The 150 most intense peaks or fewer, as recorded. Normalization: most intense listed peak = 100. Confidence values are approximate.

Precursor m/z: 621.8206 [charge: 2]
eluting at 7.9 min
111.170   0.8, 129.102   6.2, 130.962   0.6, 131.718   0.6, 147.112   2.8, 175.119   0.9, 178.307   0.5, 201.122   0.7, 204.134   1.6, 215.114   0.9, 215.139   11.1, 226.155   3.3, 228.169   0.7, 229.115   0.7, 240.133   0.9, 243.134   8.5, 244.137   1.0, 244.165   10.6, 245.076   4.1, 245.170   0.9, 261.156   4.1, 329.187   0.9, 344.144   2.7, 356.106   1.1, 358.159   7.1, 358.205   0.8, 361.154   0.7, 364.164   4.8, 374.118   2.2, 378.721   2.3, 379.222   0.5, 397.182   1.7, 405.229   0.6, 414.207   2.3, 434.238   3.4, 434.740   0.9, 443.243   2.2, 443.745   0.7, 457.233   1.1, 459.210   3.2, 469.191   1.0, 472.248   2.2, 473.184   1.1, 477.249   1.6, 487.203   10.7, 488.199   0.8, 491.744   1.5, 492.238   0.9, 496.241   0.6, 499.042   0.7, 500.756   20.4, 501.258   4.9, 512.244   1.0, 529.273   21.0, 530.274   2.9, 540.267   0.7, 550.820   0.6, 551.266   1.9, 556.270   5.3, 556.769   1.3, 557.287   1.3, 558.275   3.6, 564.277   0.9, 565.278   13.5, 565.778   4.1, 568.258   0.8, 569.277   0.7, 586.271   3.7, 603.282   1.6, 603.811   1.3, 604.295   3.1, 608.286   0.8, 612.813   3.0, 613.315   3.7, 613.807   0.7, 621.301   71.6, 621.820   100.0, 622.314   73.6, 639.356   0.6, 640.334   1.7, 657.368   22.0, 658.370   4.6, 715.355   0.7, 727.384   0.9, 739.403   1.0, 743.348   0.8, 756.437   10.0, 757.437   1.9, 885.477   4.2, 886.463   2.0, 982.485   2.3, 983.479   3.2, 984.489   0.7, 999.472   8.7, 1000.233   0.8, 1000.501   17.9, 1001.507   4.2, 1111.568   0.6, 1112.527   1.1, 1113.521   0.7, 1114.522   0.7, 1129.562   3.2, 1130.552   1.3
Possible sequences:
#1 LEDEVKGGGNPK, probability 99%
Precursor mass error: +1.2 ppm
Protein's organism: Akkermansia muciniphila
Observed mass: 1241.627 Da
Peak labels: 129.102 -> y1-H2O; 147.112 -> y1; 215.139 -> a2; 226.155 -> y2-H2O; 228.169 -> int VK; 243.134 -> b2; 244.137 -> b2+i; 244.165 -> y2; 245.076 -> int ED; 245.170 -> y2+i; 329.187 -> y7^2; 344.144 -> int DEV; 356.106 -> int EDE-H2O; 358.159 -> b3; 358.205 -> y3; 374.118 -> int EDE; 378.721 -> y8^2; 379.222 -> y8^2+i; 434.238 -> y9-H2O^2; 434.740 -> y9-H2O^2+i; 443.243 -> y9^2; 443.745 -> y9^2+i; 459.210 -> a4; 469.191 -> b4-H2O; 472.248 -> y5; 473.184 -> int EDEV; 487.203 -> b4; 492.238 -> y10-NH3^2; 500.756 -> y10^2; 501.258 -> y10^2+i; 512.244 -> y6-NH3; 529.273 -> y6; 530.274 -> y6+i; 556.270 -> y11-H2O^2; 556.769 -> y11-H2O^2+i; 558.275 -> a5; 565.278 -> y11^2; 565.778 -> y11^2+i; 568.258 -> b5-H2O; 586.271 -> b5; 612.813 -> prec-H2O^2; 613.315 -> prec-H2O^2+i; 621.820 -> prec^2; 640.334 -> y7-NH3; 657.368 -> y7; 658.370 -> y7+i; 739.403 -> y8-NH3; 756.437 -> y8; 757.437 -> y8+i; 885.477 -> y9; 982.485 -> y10-H2O; 983.479 -> y10-NH3; 984.489 -> y10-NH3+i; 999.472 -> b10; 1000.501 -> y10; 1001.507 -> y10+i; 1112.527 -> y11-NH3; 1113.521 -> y11-NH3+i; 1114.522 -> y11-NH3+2i

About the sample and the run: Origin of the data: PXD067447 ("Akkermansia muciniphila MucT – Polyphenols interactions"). Sample species: Akkermansia muciniphila ATCC BAA-835. Sample details: strain: MucT (ATCC BAA-835); material: cells; medium: basal medium; treatment: vehicle control; time: 12 h. Proteolysis: trypsin. Which instrument and fragmentation? Orbitrap Exploris 480 and HCD.